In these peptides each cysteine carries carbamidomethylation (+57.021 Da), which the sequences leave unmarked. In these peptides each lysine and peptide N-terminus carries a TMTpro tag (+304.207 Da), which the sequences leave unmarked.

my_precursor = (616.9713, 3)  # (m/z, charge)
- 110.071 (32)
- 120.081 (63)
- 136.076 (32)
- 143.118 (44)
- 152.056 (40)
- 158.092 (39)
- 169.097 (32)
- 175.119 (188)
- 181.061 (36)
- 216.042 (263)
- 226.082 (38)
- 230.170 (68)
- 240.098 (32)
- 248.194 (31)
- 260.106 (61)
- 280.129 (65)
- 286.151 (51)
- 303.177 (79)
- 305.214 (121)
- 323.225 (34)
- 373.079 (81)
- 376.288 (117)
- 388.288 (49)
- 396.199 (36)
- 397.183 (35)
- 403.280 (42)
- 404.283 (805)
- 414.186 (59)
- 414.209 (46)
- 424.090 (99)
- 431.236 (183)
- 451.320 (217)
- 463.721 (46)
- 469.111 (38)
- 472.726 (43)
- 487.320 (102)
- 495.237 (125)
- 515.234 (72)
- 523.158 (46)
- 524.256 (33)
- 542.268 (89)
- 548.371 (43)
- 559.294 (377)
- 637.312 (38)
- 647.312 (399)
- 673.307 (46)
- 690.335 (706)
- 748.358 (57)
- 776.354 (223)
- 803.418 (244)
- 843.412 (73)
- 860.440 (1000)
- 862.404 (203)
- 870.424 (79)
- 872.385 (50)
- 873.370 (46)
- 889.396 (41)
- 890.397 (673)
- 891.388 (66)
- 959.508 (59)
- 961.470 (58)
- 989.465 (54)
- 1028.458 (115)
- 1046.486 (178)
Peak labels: 136.076 -> imm. Y, 158.092 -> y1-NH3+, 175.119 -> y1+, 216.042 -> imm. Y(ph), 260.106 -> internal MQ, 286.151 -> y2-NH3+, 303.177 -> y2+, 305.214 -> intact tag, 373.079 -> internal Y[+79.9663]E, 376.288 -> a1+, 404.283 -> b1+, 414.209 -> y3-NH3+, 431.236 -> y3+, 542.268 -> y4-NH3+, 559.294 -> y4+, 647.312 -> b2+, 673.307 -> y5-NH3+, 690.335 -> y5+, 748.358 -> a3+, 776.354 -> b3+, 803.418 -> y6+, 843.412 -> y7-NH3+, 860.440 -> y7+, 862.404 -> a4+, 872.385 -> b4-H2O+, 873.370 -> b4-NH3+, 890.397 -> b4+, 959.508 -> y8+, 961.470 -> a5+, 989.465 -> b5+, 1046.486 -> b6+
Plausible peptides: {"VY[+79.9663]ENVGLMQQQR": 0.99}
Formula: C70[13C]7H127N20[15N]2O26PS
Calculated monoisotopic mass: 1847.8926 Da
Mass error: -0.3 ppm
Explained intensity: 77%
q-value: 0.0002
Source protein: Tyrosine-protein phosphatase non-receptor type 11 (Ptpn11, P35235)
Location: 579-590
Observed mass: 1847.892 Da
Order not fixed by the main ion series: none

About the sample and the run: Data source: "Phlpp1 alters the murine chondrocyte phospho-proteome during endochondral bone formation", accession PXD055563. Sample from Mus musculus. Conditions of this sample: material: chondrocytes; extract: phosphopeptide enriched (Fe-NTA); fraction: 03. The sample was digested using trypsin. The instrument used was Orbitrap Fusion Lumos.